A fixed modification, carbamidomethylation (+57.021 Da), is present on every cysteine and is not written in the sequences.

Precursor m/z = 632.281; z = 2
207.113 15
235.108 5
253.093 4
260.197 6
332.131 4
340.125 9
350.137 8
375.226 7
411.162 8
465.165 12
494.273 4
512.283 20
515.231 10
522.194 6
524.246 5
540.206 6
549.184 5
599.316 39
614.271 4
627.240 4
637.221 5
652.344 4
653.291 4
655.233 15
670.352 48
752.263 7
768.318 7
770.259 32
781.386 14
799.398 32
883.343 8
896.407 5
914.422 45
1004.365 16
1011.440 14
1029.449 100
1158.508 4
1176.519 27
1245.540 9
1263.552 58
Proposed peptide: SFDDEASHDLK
Estimated confidence: 99%
Bonds covered: 9 of 10
Observed mass: 1262.547 Da
Order not fixed by the main ion series: L10-K11
Peak assignments:
- a2, 207.11
- b2, 235.11
- internal HD, 253.09
- y2, 260.20
- internal SHD, 340.13
- b3, 350.14
- y3, 375.23
- internal ASHD, 411.16
- b4, 465.17
- y4-18, 494.27
- y4, 512.28
- y9^2+, 515.23
- y5, 599.32
- y6-18, 652.34
- y6, 670.35
- y7-18, 781.39
- y7, 799.40
- y8-18, 896.41
- y8, 914.42
- b9, 1004.37
- y9-18, 1011.44
- y9, 1029.45
- y10-18, 1158.51
- y10, 1176.52
- prec, 1263.55

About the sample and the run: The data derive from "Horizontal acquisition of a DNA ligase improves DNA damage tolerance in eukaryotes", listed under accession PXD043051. Organism of origin: Adineta vaga. The sample: material: whole animal soluble protein extract. The digest was prepared with trypsin. Recorded on timsTOF Pro.